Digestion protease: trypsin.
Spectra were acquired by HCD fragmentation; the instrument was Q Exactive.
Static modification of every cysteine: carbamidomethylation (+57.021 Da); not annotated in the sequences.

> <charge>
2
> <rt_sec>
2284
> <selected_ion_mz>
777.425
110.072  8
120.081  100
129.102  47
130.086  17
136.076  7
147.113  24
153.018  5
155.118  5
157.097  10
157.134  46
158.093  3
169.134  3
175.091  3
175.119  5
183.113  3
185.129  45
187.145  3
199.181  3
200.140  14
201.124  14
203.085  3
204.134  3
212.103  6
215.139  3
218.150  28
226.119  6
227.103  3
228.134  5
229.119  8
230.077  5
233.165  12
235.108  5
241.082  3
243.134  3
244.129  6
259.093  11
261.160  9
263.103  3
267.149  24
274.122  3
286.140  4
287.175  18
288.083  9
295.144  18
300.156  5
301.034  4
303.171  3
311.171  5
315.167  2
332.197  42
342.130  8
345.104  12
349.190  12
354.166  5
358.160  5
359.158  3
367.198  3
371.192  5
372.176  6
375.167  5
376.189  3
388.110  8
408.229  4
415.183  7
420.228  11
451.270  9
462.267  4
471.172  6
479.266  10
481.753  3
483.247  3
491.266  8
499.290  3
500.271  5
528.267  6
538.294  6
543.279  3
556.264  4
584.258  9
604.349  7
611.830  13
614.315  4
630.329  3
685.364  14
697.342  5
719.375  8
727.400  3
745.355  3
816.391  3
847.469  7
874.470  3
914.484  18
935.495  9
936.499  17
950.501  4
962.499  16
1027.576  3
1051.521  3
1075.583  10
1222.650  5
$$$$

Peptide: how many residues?
The peptide has 14 residues.

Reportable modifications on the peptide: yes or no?
No.

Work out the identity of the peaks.
120.081 → imm(F)
129.102 → y1-H2O
157.134 → a2
185.129 → b2
332.197 → b3
218.150 → y2
147.113 → y1
267.149 → FF-CO internal
295.144 → FF internal
130.086 → y1-NH3
962.499 → y9
685.364 → y12++
200.140 → y2-H2O
201.124 → y2-NH3
611.830 → y11++
349.190 → y3
233.165 → LF-CO internal
420.228 → y4
1075.583 → y10
479.266 → b4
451.270 → a4
261.160 → LF internal
491.266 → y5
719.375 → y7
229.119 → ID internal
847.469 → y8
604.349 → y6
244.129 → DK internal
538.294 → y10++
300.156 → DLA internal
371.192 → DLAA internal
1222.650 → y11
408.229 → LFF internal
950.501 → b8
203.085 → AM internal
175.091 → AM-CO internal
481.753 → y9++
376.189 → FID internal
359.158 → DKD internal
274.122 → AAM internal

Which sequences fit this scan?
ALFFIDKDLAAMAK (99%)

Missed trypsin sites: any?
1 in total, after K7.

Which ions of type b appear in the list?
b2, b3, b4 and b8.